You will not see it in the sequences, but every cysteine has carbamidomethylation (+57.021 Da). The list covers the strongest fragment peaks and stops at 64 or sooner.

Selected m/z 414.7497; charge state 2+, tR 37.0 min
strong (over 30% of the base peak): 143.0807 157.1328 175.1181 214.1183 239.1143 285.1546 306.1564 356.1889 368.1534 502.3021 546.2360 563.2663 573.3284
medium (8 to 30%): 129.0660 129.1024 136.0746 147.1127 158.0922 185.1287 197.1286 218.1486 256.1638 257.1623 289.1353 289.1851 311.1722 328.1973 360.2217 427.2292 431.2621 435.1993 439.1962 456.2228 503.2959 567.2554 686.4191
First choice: AAIAAAAAAK [99%]
Molecular formula: C36H65N11O11
Calculated monoisotopic mass: 827.4865 Da
Bonds covered: 8 of 9
Fragment ions: 129.1024 (y1-18); 143.0807 (b2); 147.1127 (y1); 214.1183 (int AAA); 218.1486 (y2); 256.1638 (b3); 285.1546 (int AAAA); 289.1851 (y3); 360.2217 (y4); 431.2621 (y5); 502.3021 (y6); 573.3284 (y7); 686.4191 (y8)

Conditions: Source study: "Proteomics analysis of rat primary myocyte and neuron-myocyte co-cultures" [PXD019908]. The origin of the sample is Rattus norvegicus. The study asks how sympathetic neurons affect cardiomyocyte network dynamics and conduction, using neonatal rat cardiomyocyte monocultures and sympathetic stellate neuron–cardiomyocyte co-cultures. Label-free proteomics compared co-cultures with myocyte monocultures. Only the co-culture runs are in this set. Digestion protease: trypsin. Spectrometer: Q Exactive.